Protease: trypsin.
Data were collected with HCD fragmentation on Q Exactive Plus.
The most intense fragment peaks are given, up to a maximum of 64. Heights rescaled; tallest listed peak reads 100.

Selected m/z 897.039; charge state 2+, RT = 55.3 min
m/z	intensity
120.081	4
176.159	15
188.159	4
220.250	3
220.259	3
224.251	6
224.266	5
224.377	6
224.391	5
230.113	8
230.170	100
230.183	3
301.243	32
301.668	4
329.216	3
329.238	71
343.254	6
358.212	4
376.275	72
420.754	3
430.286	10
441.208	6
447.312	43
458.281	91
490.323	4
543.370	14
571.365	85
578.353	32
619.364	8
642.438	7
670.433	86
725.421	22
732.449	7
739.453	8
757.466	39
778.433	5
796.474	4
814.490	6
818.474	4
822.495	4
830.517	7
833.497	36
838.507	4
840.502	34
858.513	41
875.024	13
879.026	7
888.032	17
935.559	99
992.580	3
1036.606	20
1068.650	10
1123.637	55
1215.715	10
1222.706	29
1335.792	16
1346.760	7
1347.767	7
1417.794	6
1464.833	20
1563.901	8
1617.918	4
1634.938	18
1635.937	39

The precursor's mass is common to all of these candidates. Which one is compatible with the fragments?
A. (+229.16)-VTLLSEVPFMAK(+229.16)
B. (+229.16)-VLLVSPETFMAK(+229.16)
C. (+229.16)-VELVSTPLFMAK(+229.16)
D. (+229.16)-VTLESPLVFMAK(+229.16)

The answer is (+229.16)-VELVSTPLFMAK(+229.16), option C. Count the b and y ions that match: 12 for A, 10 for B, 21 for C and 12 for D.

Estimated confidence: 0.99
Peak assignments:
120.081  immonium F
230.170  cleaved tag
301.243  a1
329.238  b1
358.212  internal-PLF
376.275  y1
430.286  a2
447.312  y2
458.281  b2
543.370  a3
571.365  b3
578.353  y3
642.438  a4
670.433  b4
725.421  y4
739.453  b5-H2O
757.466  b5
830.517  a6
838.507  y5
840.502  b6-H2O
858.513  b6
888.032  parent-H2O++
935.559  y6
1036.606  y7
1068.650  b8
1123.637  y8
1215.715  b9
1222.706  y9
1335.792  y10
1346.760  b10
1347.767  b10 isotope
1417.794  b11
1464.833  y11